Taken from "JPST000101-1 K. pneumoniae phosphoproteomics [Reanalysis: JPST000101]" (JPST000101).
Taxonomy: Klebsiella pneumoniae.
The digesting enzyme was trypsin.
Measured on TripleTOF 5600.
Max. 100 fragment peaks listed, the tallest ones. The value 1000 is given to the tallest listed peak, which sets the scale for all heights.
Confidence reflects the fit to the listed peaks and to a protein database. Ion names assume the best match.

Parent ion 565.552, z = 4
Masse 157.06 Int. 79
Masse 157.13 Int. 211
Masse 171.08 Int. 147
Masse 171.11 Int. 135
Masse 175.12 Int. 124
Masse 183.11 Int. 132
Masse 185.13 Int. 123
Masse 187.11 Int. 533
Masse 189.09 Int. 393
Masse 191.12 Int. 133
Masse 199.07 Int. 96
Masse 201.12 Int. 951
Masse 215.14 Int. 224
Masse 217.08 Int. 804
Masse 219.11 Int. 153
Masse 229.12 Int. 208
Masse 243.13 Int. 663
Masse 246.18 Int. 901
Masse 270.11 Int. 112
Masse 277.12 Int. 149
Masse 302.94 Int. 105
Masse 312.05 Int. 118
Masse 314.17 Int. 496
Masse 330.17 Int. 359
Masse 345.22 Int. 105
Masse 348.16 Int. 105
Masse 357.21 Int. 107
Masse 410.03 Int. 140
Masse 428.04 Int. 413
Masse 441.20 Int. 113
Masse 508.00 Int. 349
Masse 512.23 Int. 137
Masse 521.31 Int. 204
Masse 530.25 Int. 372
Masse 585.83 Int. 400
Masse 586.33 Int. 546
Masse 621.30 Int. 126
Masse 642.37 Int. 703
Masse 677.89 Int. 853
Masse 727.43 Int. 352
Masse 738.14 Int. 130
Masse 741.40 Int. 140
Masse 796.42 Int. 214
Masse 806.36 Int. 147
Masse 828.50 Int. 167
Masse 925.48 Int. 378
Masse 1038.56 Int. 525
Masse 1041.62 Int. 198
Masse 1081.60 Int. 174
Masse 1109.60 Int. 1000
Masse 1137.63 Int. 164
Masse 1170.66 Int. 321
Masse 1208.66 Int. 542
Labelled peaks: y(2) +VK at 246.18, y(7) at 828.50, y(9) +NV at 1041.62, y(9)^2 at 521.31, y(10) +E at 1170.66, y(10)^2 at 585.83, y(11)^2 +L at 642.37, y(12)^2 +A at 677.89, y(13)^2 +V at 727.43, b(2) +SE at 217.08, b(3) +L at 330.17, b(5) +EA at 530.25, b(7) +FE at 806.36, y(3)-H2O at 357.21, b(2)-H2O at 199.07, b(4)-H2O at 441.20, b(5)-H2O at 512.23, a(2) at 189.09, int. AL-CO at 157.13, int. VA at 171.11, int. TV-H2O at 183.11, int. AL at 185.13, int. AF-CO at 191.12, int. TV at 201.12, int. EL-CO at 215.14, int. AF at 219.11, int. EV at 229.12, int. EL at 243.13, int. FE at 277.12, int. LEA at 314.17, int. EAF at 348.16, y(10)^2+i at 586.33
Putative peptide: SELEAFEVALENVRPTVEVK
Confidence in the match: very high
Runners-up: none in contention
Formula: C100H163N25O34 | Matched intensity: 66% | Backbone bonds with an ion: 10 of 19 | Source protein: Small ribosomal subunit protein uS7 (rpsG, A0A927DG23) | Species: Klebsiella pneumoniae | Measured neutral mass: 2258.179 Da | Residues whose order the peaks leave open: S1-E2, E4-A5, F6-E7, N12-V13, R14-E18, V19-K20